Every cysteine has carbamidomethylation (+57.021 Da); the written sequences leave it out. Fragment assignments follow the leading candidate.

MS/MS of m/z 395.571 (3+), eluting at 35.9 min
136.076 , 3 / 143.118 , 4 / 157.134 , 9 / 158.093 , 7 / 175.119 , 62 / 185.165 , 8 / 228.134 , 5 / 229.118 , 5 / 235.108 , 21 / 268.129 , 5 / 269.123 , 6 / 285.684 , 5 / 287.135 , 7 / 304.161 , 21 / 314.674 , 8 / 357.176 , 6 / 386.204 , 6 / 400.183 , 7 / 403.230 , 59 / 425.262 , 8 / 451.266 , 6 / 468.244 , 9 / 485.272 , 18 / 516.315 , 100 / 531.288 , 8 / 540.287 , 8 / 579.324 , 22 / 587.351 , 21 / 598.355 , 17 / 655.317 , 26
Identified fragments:
- 158.09: y1-NH3
- 175.12: y1
- 228.13: internal NI
- 229.12: internal VE
- 287.14: y2-NH3
- 304.16: y2
- 357.18: internal ENI
- 386.20: y3-NH3
- 403.23: y3
- 468.24: b4-NH3
- 485.27: b4
- 516.32: y4
- 587.35: y5
- 598.36: b5
Possible identities: {"LKENIAIVER": "secure, 99%"}
Calculated mass: 1183.6925 Da
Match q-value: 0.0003

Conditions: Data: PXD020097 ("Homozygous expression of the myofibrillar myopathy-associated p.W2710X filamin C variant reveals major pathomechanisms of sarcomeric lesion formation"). Sample source (organism): Mus musculus. Sample conditions: material: soleus muscle fiber sarcoplasm, laser-microdissected; extract: tryptic digest. Digest: trypsin. These spectra were measured on Q Exactive.